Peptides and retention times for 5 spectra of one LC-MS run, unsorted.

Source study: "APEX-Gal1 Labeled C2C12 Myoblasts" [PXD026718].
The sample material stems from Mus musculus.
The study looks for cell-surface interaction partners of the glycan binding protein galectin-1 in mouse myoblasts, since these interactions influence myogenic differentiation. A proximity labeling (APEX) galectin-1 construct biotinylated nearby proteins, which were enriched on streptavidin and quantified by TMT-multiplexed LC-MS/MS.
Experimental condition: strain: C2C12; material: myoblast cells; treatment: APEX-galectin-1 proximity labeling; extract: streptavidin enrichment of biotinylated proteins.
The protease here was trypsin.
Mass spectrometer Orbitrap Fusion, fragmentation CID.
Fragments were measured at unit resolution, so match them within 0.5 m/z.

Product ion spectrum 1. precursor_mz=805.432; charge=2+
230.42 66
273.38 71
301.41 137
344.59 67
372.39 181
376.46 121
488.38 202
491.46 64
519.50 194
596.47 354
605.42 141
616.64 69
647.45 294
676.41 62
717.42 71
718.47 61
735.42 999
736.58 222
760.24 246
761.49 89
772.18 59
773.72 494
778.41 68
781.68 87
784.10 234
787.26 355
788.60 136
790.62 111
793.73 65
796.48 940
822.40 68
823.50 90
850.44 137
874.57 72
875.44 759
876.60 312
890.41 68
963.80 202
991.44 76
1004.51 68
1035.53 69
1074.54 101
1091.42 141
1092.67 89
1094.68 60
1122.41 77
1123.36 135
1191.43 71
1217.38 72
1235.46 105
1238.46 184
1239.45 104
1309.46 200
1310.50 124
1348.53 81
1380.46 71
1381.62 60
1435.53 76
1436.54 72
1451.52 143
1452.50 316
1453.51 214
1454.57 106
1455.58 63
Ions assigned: y4 488.38; y6 735.42; y7 850.44; y9 1091.42; y10 1238.46; y11 1309.46; b1 301.41; b2 372.39; b3 519.50; b4 647.45; b6 875.44; b7 1035.53; b8 1122.41; b9 1235.46; b10 1348.53; y6-H2O 717.42; y9-NH3 1074.54; a1 273.38; a3 491.46; a8 1094.68; p-H2O++ 796.48; y6 13C 736.58; b6 13C 876.60; y10 13C 1239.45; y11 13C 1310.50
Proposed sequence: (tmt)-AAFQLDC(cam)SILSR (99%)
Retention time: 130.9 min

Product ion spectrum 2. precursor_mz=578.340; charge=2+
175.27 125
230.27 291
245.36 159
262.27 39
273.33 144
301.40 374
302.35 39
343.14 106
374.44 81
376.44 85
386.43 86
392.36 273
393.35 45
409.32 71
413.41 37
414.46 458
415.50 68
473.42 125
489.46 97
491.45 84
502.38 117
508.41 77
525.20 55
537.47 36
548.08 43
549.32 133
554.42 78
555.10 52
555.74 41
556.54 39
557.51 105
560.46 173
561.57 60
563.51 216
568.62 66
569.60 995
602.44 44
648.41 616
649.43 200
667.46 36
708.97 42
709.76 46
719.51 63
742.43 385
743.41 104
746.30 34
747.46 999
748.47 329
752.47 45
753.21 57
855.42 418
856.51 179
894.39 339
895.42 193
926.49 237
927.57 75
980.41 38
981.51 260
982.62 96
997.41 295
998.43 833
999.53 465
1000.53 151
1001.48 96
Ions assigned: y1 175.27; y2 262.27; y3 409.32; y4 508.41; y6 742.43; y7 855.42; b1 301.40; b2 414.46; b4 648.41; b5 747.46; b6 894.39; b7 981.51; a1 273.33; a2 386.43; a3 549.32; a5 719.51; p-H2O++ 569.60; b2 13C 415.50; b4 13C 649.43; y6 13C 743.41; b5 13C 748.47; y7 13C 856.51; b6 13C 895.42; b7 13C 982.62
Proposed sequence: (tmt)-ALYAVFSR (98%)
Retention time: 117.1 min

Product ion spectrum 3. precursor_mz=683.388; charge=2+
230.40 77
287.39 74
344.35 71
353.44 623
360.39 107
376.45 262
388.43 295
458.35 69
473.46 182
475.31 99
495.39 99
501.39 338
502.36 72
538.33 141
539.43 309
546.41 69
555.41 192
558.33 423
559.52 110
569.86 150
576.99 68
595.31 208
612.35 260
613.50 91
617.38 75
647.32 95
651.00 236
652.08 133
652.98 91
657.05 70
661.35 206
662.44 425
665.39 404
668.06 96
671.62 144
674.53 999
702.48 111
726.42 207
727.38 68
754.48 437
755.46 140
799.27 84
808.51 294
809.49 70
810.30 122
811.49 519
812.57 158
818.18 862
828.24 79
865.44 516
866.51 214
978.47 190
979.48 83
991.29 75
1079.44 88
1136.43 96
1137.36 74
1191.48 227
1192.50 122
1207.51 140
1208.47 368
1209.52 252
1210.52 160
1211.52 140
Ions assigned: y4 458.35; y5 555.41; y6 612.35; y8 808.51; y9 865.44; y10 978.47; y11 1079.44; b1 287.39; b2 388.43; b3 501.39; b4 558.33; b6 754.48; b7 811.49; b11 1191.48; y3-NH3 344.35; y5-NH3 538.33; y6-NH3 595.31; a2 360.39; a3 473.46; p-H2O++ 674.53; b3 13C 502.36; b4 13C 559.52; y6 13C 613.50; b6 13C 755.46; y8 13C 809.49; b7 13C 812.57; y9 13C 866.51; y10 13C 979.48; b11 13C 1192.50
Proposed sequence: (tmt)-GTIGPVGPPGER (99%)
Retention time: 81.7 min

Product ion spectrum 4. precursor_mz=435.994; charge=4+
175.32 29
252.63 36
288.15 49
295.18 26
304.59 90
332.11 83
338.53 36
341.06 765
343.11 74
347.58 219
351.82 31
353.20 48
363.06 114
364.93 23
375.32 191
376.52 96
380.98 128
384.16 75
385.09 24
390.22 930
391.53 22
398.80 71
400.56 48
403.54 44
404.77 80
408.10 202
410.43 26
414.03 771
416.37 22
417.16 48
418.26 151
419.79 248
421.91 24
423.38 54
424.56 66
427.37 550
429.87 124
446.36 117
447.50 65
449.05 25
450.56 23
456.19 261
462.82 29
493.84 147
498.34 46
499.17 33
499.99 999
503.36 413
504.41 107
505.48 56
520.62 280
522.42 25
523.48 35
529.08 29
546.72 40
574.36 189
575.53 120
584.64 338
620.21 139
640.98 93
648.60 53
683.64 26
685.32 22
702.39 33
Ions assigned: y1 175.32; y3 375.32; y4 446.36; y5 503.36; y6 574.36; y7 702.39; y7++ 351.82; y8++ 416.37; b2++ 363.06; b3++ 456.19; b4++ 520.62; b5++ 584.64; b5+++ 390.22; b6++ 620.21; b6+++ 414.03; y5 13C 504.41
Proposed sequence: (tmt)-HK(tmt)WEQAGAAER (99%)
Retention time: 50.2 min

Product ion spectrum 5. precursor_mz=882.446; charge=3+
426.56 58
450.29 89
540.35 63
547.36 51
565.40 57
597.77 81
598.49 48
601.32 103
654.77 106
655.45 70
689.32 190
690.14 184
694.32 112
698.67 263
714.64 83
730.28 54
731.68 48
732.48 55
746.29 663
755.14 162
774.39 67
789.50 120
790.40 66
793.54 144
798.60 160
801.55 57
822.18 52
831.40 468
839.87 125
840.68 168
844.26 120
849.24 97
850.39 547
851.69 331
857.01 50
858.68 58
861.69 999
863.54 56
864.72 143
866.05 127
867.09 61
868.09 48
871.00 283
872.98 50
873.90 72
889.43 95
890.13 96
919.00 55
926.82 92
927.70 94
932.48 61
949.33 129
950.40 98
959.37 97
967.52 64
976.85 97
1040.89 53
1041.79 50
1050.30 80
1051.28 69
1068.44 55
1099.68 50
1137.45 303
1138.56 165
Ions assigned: y4 450.29; y5 565.40; y6 694.32; y7 793.54; y8 850.39; y9 949.33; y10 1050.30; y11 1137.45; b3 601.32; b5 851.69; b7++ 540.35; b8++ 597.77; b9++ 654.77; b10++ 698.67; b11++ 755.14; b12++ 798.60; b13++ 849.24; b15++ 926.82; b16++ 976.85; y9-NH3 932.48; b12-H2O++ 789.50; b13-H2O++ 839.87; b11-H2O++ or b11-NH3++ 746.29; y9 13C 950.40; y11 13C 1138.56
Proposed sequence: (tmt)-LEELHLDDNSISTVGVEDGAFR (99%)
Retention time: 140.5 min